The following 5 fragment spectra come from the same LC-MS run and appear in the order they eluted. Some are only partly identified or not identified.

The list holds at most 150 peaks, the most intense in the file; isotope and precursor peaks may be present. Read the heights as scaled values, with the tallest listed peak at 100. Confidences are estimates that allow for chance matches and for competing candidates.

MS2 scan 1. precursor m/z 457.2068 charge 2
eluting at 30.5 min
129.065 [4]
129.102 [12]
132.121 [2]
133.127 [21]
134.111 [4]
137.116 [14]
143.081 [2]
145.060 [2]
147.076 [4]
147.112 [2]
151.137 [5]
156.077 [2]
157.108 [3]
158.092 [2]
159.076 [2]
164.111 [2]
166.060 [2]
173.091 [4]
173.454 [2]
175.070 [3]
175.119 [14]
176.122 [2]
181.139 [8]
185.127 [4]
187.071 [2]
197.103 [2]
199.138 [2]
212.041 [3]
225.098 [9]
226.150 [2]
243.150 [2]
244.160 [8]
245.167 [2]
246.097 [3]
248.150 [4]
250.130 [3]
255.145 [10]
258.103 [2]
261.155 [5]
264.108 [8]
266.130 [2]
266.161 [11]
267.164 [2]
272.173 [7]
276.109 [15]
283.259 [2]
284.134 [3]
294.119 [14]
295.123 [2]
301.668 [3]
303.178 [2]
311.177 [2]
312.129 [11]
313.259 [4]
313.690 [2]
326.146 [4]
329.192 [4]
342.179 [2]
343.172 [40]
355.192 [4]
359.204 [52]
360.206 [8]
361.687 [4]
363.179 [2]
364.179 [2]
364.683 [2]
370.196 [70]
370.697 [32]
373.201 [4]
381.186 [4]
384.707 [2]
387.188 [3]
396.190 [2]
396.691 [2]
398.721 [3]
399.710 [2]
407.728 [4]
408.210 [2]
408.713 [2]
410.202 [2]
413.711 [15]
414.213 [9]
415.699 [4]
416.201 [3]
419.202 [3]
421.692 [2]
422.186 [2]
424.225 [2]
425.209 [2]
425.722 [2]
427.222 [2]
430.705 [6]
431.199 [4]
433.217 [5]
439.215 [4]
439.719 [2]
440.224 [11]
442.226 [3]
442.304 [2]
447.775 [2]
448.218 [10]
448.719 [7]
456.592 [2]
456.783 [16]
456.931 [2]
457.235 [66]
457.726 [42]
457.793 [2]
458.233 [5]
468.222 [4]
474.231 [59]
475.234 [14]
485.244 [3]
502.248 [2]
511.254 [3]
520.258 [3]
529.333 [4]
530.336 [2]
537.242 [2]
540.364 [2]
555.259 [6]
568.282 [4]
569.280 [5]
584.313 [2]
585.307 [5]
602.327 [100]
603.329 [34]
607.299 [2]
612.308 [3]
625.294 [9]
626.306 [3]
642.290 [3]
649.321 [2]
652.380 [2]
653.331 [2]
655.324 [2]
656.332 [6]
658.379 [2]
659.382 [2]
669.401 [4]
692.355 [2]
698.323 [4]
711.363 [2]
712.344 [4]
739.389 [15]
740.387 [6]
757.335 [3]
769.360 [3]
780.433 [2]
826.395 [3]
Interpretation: SGGSGGSGGER[Label:13C(6)], toss-up, 55%; else none of these, toss-up, 45%
Peak annotations: 145.06 b2, 164.11 y1-NH3, 181.14 y1, 424.23 y4, 511.25 y5, 568.28 y6, 607.30 y7-H2O, 625.29 y7, 712.34 y8, 769.36 y9

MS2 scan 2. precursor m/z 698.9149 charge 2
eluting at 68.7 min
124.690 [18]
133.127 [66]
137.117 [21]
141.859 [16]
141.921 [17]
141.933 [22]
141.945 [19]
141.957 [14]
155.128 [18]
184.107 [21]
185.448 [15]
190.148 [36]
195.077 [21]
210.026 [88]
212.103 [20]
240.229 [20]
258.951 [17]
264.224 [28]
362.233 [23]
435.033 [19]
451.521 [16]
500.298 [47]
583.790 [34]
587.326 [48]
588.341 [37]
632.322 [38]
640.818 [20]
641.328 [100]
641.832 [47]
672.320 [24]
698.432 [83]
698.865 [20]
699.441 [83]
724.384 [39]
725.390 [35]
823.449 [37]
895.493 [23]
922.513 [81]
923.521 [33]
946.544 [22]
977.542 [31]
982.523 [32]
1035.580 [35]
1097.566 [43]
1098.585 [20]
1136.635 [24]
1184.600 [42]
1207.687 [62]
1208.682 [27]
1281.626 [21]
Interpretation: GK[Label:2H(4)]ATISNDGATILK[Label:2H(4)], likely, 75%; else none of these, long shot, 25%
Peak annotations: 133.13 y1-H2O, 190.15 b2, 264.22 y2, 362.23 b4, 922.51 y9, 923.52 y9 iso1, 1035.58 y10, 1136.64 y11, 1207.69 y12, 1208.68 y12 iso1

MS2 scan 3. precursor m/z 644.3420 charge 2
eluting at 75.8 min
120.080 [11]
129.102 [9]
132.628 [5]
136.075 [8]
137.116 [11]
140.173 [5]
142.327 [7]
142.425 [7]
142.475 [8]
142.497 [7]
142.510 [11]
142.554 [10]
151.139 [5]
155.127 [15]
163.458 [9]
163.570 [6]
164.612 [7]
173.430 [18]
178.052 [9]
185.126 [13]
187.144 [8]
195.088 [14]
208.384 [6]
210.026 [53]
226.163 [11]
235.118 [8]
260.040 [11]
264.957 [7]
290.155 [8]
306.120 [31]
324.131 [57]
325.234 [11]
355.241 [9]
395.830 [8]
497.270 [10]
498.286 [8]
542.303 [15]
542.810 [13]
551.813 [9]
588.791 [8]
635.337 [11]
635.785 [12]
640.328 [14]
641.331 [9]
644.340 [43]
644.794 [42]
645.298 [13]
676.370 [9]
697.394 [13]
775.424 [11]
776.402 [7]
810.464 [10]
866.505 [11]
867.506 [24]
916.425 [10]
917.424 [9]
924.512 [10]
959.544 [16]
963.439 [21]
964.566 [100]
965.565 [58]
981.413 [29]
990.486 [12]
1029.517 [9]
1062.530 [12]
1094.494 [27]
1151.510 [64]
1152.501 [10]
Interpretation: GEHPGLSIGDVAK[Label:13C(6)15N(2)], near certain, 99%
Chemical formula: C49[13C]6H90N14[15N]2O19; Bond coverage: 6 of 12; Order not shown by the fragments: G1-H3, G5-L6, S7-D10
Peak annotations: 137.12 y1-H2O, 155.13 y1, 226.16 y2, 306.12 b3-H2O, 324.13 b3, 325.23 y3, 542.30 y11-H2O^2+, 635.34 prec-H2O^2+, 644.34 prec^2+, 697.39 y7, 867.51 y9, 963.44 b10, 964.57 y10, 965.57 y10 iso1, 1062.53 b11

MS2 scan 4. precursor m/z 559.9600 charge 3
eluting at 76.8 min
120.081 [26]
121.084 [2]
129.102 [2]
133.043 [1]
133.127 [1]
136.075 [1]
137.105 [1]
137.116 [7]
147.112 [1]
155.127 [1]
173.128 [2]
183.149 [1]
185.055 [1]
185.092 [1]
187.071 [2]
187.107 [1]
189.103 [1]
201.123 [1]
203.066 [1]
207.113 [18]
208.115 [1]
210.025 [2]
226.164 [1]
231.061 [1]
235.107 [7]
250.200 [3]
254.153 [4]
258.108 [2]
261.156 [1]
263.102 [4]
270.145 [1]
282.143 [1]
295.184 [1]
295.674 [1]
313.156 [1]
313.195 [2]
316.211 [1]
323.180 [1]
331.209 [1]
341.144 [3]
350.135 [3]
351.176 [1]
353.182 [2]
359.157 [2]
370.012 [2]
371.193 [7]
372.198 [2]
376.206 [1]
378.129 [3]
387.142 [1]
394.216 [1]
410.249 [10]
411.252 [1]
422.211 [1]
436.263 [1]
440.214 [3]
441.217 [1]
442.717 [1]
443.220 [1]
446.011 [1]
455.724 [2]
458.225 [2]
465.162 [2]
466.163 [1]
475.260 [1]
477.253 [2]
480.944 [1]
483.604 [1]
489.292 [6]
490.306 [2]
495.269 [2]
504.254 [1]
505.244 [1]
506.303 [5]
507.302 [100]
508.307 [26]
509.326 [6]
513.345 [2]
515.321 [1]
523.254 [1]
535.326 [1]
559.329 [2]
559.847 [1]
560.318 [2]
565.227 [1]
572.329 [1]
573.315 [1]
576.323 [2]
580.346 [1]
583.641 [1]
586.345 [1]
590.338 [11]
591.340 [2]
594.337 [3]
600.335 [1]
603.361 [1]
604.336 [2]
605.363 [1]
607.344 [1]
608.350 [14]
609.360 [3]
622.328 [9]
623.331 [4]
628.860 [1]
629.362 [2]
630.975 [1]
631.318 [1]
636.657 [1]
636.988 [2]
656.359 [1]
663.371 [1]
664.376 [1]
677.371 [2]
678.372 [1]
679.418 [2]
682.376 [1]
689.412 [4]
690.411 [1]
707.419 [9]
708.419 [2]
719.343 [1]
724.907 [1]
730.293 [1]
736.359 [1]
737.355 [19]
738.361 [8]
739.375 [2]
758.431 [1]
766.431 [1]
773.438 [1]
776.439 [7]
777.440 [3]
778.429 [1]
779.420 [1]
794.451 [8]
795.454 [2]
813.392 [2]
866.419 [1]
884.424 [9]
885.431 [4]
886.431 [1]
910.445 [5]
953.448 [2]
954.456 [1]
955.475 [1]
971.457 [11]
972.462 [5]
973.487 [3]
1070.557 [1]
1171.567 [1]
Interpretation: LK[Label:13C(6)15N(2)]GEATVSFDDPPSAK[Label:13C(6)15N(2)], near certain, 99%
Chemical formula: C61[13C]12H116N14[15N]4O26; Bond coverage: 13 of 15; Source protein: RNA-binding protein FUS (FUS, P35637); Position in protein: 333-348; Protein's organism: Homo sapiens; Order not shown by the fragments: L1-K2, G3-E4
Peak annotations: 120.08 immonium F, 121.08 immonium F iso1, 137.12 y1-H2O, 155.13 y1, 173.13 internal TV-CO, 185.09 internal PS, 187.07 internal GE, 187.11 internal VS, 201.12 internal TV, 203.07 internal DD-CO, 207.11 internal SF-CO, 208.12 internal SF-CO iso1, 226.16 y2, 231.06 internal DD, 235.11 internal SF, 250.20 b2, 254.15 b5^2+, 258.11 internal GEA, 263.10 internal FD, 282.14 internal PPS, 295.18 y3-H2O, 295.67 b6-H2O^2+, 313.20 y3, 323.18 internal K[Label:13C(6)15N(2)]GE, 350.14 internal SFD, 353.18 internal PPSA, 359.16 internal GEAT, 378.13 internal FDD, 394.22 internal K[Label:13C(6)15N(2)]GEA, 410.25 y4, 411.25 y4 iso1, 436.26 b4, 442.72 y8^2+, 443.22 y8^2+ iso1, 465.16 internal SFDD, 466.16 internal SFDD iso1, 489.29 b5-H2O, 507.30 b5, 508.31 b5 iso1, 590.34 b6-H2O, 591.34 b6-H2O iso1, 608.35 b6, 622.33 y6, 623.33 y6 iso1, 679.42 a7, 689.41 b7-H2O, 690.41 b7-H2O iso1, 707.42 b7, 708.42 b7 iso1, 719.34 y7-H2O, 737.36 y7, 738.36 y7 iso1, 776.44 b8-H2O, 777.44 b8-H2O iso1, 794.45 b8, 795.45 b8 iso1, 866.42 y8-H2O, 884.42 y8, 885.43 y8 iso1, 886.43 y8 iso2, 953.45 y9-H2O, 954.46 y9-H2O iso1, 971.46 y9, 972.46 y9 iso1, 1171.57 b11

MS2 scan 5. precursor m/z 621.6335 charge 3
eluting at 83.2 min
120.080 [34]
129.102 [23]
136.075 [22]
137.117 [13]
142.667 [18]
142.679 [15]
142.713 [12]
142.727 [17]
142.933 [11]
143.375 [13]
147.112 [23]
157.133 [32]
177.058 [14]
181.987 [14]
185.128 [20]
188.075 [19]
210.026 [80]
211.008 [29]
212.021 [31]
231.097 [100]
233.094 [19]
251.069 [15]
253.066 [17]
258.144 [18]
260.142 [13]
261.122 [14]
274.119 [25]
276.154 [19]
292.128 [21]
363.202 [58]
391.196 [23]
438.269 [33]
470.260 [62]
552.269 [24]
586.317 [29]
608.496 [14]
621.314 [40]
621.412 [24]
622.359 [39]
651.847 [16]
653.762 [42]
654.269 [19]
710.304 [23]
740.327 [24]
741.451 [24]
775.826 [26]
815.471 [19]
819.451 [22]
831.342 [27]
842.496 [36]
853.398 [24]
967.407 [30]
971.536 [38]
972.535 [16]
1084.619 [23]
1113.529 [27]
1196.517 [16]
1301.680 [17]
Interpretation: MEDSVGC[Carbamidomethyl]LETAEEVK[Label:2H(4)]R[Label:13C(6)], very likely, 85%; else none of these, long shot, 15%
Chemical formula: C68[13C]6H121[2H]4N21O30S2; Bond coverage: 6 of 15; Source protein: Myosin-9 (MYH9, P35579); Position in protein: 1373-1388; Protein's organism: Homo sapiens; Order not shown by the fragments: M1-V5, G6-C7, A11-V14, K15-R16
Peak annotations: 157.13 y2^2+, 233.09 a2, 741.45 y6, 842.50 y7, 971.54 y8, 972.54 y8 iso1, 1084.62 y9, 1301.68 y11

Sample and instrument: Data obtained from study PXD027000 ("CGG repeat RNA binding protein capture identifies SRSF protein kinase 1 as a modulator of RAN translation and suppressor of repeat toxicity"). Sample source (organism): Homo sapiens. Triplex SILAC HEK293T, PP7-tagged RNA baits captured with PCP-3xFLAG on M2 FLAG beads; on-bead DTT reduction and trypsin digestion; 50 cm PepMap C18 nano-LC, 180 min gradient; Orbitrap Fusion. Recorded for this sample: strain: HEK293T; material: cells; extract: FLAG pull-down of PP7-tagged RNA. The peptides come from proteins digested with trypsin. Spectra were acquired by HCD fragmentation; the instrument was Orbitrap Fusion.